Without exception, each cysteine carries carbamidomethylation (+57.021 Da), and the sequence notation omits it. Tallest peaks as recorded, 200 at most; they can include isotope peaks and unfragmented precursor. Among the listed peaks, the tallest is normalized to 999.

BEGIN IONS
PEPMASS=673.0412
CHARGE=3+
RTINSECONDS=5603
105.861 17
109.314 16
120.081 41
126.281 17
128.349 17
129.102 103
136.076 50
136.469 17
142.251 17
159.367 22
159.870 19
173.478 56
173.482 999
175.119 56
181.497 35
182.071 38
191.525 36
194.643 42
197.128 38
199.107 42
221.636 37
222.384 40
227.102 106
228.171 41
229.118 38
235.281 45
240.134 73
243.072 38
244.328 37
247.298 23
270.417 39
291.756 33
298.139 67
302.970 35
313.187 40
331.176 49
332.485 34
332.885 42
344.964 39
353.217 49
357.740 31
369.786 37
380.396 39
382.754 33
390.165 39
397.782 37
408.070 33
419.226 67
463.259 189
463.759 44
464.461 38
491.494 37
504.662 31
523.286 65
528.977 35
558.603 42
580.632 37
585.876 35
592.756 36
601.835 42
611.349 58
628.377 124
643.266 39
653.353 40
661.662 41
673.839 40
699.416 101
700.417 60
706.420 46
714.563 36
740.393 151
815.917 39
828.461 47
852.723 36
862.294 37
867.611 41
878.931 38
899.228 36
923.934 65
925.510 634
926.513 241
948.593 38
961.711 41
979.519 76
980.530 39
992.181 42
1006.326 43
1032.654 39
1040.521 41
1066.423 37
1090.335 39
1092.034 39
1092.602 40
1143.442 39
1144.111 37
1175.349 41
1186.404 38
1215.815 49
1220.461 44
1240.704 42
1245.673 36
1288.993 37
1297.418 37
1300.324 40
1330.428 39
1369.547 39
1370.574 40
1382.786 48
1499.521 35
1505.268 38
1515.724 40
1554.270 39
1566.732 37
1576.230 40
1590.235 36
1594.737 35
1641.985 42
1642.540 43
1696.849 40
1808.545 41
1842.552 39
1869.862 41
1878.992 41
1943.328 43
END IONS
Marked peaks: 175.119: y(1); 628.377: y(6); 699.416: y(7); 828.461: y(8); 925.510: y(9); 463.259: y(9)(2+); 313.187: b(3); 611.349: b(7); 740.393: b(8); 979.519: b(11); 1092.602: b(12); 523.286: b(6)-NH3; 240.134: internal PAA; 298.139: internal AEP; 353.217: internal PAAL; 463.759: y(9)(2+) iso1; 700.417: y(7) iso1; 926.513: y(9) iso1; 980.530: b(11) iso1
Candidate peptides:
1. QLAGLGAEPAALPEAPASVVR - 0.90
Modifications: none
Elemental formula: C89H149N25O28
Monoisotopic mass: 2016.1004 Da
Error: +0.7 ppm
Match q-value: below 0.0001
Protein's organism: Chlamydomonas reinhardtii

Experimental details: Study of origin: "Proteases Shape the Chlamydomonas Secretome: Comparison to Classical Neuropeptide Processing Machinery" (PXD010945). Origin (species): Chlamydomonas reinhardtii. Recorded for this sample: material: soluble secretome of mating gametes; extract: SDS-PAGE gel slice, tryptic digest. Enzyme used for proteolysis: trypsin. Note that the data were acquired on Orbitrap Fusion with HCD fragmentation.